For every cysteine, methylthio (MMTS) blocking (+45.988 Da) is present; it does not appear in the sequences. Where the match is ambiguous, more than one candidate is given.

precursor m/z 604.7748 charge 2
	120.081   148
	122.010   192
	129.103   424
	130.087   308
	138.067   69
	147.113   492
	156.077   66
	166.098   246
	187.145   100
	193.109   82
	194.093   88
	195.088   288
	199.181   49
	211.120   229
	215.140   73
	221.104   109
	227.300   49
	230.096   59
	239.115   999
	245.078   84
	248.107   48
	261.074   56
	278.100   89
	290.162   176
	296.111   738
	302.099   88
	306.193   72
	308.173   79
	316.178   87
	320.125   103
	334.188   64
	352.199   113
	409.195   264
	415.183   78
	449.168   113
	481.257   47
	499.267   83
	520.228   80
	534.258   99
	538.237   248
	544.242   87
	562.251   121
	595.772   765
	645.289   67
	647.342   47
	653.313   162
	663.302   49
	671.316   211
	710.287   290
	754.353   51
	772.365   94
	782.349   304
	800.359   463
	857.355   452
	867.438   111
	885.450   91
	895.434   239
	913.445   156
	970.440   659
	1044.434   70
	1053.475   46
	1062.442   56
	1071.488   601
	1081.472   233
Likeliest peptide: HTLFGDELCK
Confidence: firm
Mods: only the fixed ones | Theoretical neutral mass: 1207.5366 Da | Precursor error: -1.3 ppm | Intensity explained: 78% | Backbone bonds with an ion: 8 of 9 | From protein: Albumin (ALB, P02769) | Residues: 91-100 | Neutral mass: 1207.535 Da | Peptide ends: one end was not made by the enzyme | Order taken from the database: G5-D6
Ion assignments:
	120.081   148 "F immonium"
	122.010   192 "unknown"
	129.103   424 "y1-H2O"
	130.087   308 "y1-NH3"
	138.067   69 "unknown"
	147.113   492 "y1"
	156.077   66 "unknown"
	166.098   246 "unknown"
	187.145   100 "TL-CO internal"
	193.109   82 "unknown"
	194.093   88 "unknown"
	195.088   288 "unknown"
	199.181   49 "unknown"
	211.120   229 "a2"
	215.140   73 "TL internal"
	221.104   109 "b2-H2O"
	227.300   49 "unknown"
	230.096   59 "unknown"
	239.115   999 "b2"
	245.078   84 "DE internal"
	248.107   48 "unknown"
	261.074   56 "unknown"
	278.100   89 "y2-H2O"
	290.162   176 "unknown"
	296.111   738 "y2"
	302.099   88 "GDE internal"
	306.193   72 "unknown"
	308.173   79 "unknown"
	316.178   87 "unknown"
	320.125   103 "FGD internal"
	334.188   64 "b3-H2O"
	352.199   113 "b3"
	409.195   264 "y3"
	415.183   78 "GDEL internal"
	449.168   113 "FGDE internal"
	481.257   47 "b4-H2O"
	499.267   83 "b4"
	520.228   80 "y4-H2O"
	534.258   99 "unknown"
	538.237   248 "y4"
	544.242   87 "unknown"
	562.251   121 "unknown"
	595.772   765 "prec-H2O++"
	645.289   67 "unknown"
	647.342   47 "unknown"
	653.313   162 "unknown"
	663.302   49 "unknown"
	671.316   211 "b6"
	710.287   290 "y6"
	754.353   51 "unknown"
	772.365   94 "a7"
	782.349   304 "b7-H2O"
	800.359   463 "b7"
	857.355   452 "y7"
	867.438   111 "unknown"
	885.450   91 "a8"
	895.434   239 "b8-H2O"
	913.445   156 "b8"
	970.440   659 "y8"
	1044.434   70 "b9-H2O"
	1053.475   46 "y9-H2O"
	1062.442   56 "b9"
	1071.488   601 "y9"
	1081.472   233 "unknown"

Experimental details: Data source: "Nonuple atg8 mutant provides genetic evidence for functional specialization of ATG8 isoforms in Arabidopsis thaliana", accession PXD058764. Organism(s): Arabidopsis thaliana. The sample: strain: Col-0; material: seedlings, 7-day-old; extract: streptavidin pull-down of biotinylated proteins, on-bead trypsin digest. Digest: trypsin. Instrument: Orbitrap Exploris 480 (fragmentation by HCD).